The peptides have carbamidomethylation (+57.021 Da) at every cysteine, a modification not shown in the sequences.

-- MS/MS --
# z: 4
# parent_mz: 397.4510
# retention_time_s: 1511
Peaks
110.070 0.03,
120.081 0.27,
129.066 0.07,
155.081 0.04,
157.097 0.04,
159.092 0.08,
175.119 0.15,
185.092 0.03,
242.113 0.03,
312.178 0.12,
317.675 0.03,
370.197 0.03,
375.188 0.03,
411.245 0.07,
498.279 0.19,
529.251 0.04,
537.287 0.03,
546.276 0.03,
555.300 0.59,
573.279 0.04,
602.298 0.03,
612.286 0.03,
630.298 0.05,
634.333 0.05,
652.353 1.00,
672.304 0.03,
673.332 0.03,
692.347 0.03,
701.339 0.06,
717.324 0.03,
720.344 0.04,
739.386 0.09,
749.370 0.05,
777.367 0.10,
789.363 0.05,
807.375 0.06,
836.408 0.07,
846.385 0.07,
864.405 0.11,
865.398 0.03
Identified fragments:
ion	m/z
y1 +R	175.119
y2 +H	312.178
y3 +V	411.245
y4 +S	498.279
y5 +G	555.300
y6 +P	652.353
y7 +S	739.386
y7²⁺	370.197
b2 +AG	129.066
b6	701.339
y5-H2O	537.287
y6-H2O²⁺	317.675
y13-H2O²⁺	749.370
int PG	155.081
int SP-CO	157.097
int SP	185.092
int SPG	242.113
int GWRE	529.251
int WRET	573.279
immonium H	110.070
immonium F	120.081
immonium W	159.092
Possible sequences:
1) AGWRETFSPGSVHR: 99%
Modified residues: none
Matched intensity: 78%
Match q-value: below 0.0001
Source protein: Calpain catalytic domain-containing protein (SMACR_04079, A0A8S8ZMG9)
Location: 174-187
Observed mass: 1585.775 Da

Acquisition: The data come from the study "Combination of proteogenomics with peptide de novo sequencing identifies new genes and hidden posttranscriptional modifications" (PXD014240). The sample was sourced from Sordaria macrospora. Sample details: strain: R19027 (wild type); genotype: wild type; genome: PRJNA391581; material: mycelium; time: 7 days; medium: BMM liquid medium; method: trypsin digestion, pH 8. Peptides were generated by digestion with trypsin.